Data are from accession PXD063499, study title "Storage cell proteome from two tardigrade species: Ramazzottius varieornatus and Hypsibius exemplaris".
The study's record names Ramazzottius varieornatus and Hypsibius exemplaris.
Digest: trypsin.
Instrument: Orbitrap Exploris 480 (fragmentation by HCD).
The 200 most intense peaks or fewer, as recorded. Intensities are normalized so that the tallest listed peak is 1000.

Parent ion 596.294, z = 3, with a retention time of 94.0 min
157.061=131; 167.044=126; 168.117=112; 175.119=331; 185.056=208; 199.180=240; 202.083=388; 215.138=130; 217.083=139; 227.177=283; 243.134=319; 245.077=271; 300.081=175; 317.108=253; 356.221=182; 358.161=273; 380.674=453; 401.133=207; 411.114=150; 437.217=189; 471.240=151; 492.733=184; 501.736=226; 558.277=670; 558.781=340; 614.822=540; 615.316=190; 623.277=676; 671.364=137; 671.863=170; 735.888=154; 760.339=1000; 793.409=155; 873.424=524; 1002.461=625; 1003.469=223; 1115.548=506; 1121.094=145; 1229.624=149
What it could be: {"SNDELLLEIHGFEDR": 0.99}
Mods: none
Monoisotopic mass: 1785.8533 Da
Share of listed intensity explained: 88%
Protein: Glucosidase II subunit alpha (RvY_07925-1, A0A1D1V411)
Position in protein: 71-85
Neutral mass: 1785.860 Da
Residues whose order the peaks leave open: S1-N2, G11-D14
What each peak is: y6 760.339, y5 623.277, y9^2+ 558.277, y8 1002.461, y10^2+ 614.822, y7 873.424, y9 1115.548, y6^2+ 380.674, b2 202.083, y9^2+ isotope 558.781, y1 175.119, internal EL 243.134, internal LL 227.177, internal DEL 358.161, internal DE 245.077, b3 317.108, internal LL-CO 199.180, y8^2+ 501.736, y8 isotope 1003.469, b2-NH3 185.056, y7^2+ 437.217, y8-H2O^2+ 492.733, internal ELL 356.221, b3-NH3 300.081, y11^2+ isotope 671.863, y13^2+ 793.409, y12^2+ 735.888, internal DE-CO 217.083, y11^2+ 671.364, internal EL-CO 215.138